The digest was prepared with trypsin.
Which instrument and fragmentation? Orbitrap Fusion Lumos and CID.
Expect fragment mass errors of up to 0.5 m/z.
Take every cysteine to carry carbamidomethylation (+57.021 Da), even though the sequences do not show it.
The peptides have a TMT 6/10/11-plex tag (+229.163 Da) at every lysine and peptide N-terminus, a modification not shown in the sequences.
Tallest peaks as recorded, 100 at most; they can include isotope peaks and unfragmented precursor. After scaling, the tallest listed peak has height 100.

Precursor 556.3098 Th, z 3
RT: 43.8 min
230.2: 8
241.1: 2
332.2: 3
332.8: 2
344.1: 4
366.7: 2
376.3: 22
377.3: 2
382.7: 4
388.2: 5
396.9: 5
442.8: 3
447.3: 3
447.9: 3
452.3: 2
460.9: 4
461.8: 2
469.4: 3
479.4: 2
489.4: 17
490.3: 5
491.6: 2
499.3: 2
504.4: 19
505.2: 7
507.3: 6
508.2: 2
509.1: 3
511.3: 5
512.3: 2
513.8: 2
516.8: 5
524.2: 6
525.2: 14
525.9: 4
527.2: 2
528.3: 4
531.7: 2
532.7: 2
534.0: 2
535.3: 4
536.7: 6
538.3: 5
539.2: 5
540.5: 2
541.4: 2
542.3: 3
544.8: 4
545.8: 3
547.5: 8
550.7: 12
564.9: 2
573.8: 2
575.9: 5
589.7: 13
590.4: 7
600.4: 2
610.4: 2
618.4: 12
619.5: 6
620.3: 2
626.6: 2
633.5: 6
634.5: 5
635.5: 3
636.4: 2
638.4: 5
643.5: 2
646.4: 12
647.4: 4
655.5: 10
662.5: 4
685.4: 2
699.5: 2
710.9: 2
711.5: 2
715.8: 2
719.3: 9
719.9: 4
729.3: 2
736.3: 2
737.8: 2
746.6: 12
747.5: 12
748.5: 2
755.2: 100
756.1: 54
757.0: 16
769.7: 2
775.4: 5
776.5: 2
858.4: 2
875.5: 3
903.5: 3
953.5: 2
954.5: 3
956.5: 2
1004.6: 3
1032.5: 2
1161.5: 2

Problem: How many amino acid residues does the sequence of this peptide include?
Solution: 9 residues.

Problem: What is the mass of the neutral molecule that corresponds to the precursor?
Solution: The value is 1665.908 Da, the product of (m/z − 1.00728) and 3.

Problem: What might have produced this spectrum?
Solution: NYREQEELK
Conf.: 99%
Other candidates: none

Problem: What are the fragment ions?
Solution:
b1	344.1
y1	376.3
y1 isotope	377.3
b4 2+	396.9
y2	489.4
b2	507.3
b2 isotope	508.2
b6 2+	525.2
parent-H2O 3+	550.7
b7 2+	589.7
y3-H2O	600.4
y3	618.4
y3 isotope	619.5
b8 2+ or b3-NH3	646.4
y8 2+	662.5
y4	747.5
y4 isotope	748.5
y5	875.5
y6	1004.6

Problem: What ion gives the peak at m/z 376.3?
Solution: Assignment for m/z 376.3: y1, i.e. the last residue (K), charge 1+.

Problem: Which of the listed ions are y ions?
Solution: y1, y2, y3, y4, y5, y6 and y8.